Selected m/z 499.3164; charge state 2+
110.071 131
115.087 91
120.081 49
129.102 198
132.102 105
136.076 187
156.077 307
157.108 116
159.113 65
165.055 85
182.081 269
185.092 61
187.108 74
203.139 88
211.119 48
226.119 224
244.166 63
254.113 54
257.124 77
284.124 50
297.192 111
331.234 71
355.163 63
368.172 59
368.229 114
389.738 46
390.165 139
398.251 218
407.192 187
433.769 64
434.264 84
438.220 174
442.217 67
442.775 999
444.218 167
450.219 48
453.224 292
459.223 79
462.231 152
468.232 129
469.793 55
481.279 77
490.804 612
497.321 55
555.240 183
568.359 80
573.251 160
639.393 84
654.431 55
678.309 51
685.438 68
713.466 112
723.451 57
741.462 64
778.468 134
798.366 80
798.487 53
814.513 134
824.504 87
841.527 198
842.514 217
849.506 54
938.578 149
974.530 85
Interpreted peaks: y1 132.102, y2 203.139, y7 713.466, y8 841.527, b4 497.321, b5 568.359, b6 639.393, b7++ 398.251, b8++ 433.769, y8-NH3 824.504, b7-NH3 778.468, b7-NH3++ 389.738, b8-NH3 849.506, p-NH3++ 490.804
First choice: RQVLAARAI
Reliability: 0.99
PTMs: none
Chemical formula: C43H80N16O11
Monoisotopic mass: 996.6192 Da
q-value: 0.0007
Measured neutral mass: 996.618 Da
Order not shown by the fragments: V3-L4

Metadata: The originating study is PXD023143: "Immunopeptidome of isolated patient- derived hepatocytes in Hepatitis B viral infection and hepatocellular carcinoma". The sample derives from Homo sapiens. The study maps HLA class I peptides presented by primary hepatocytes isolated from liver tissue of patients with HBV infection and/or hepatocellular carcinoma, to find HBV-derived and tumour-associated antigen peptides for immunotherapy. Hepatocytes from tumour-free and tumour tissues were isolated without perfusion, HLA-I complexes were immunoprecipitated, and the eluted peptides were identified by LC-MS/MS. Conditions of this sample: extract: HLA-I bound peptides (immunoprecipitation). Prep note: protease digestion skipped. Recorded with HCD fragmentation (instrument: Orbitrap Fusion Lumos).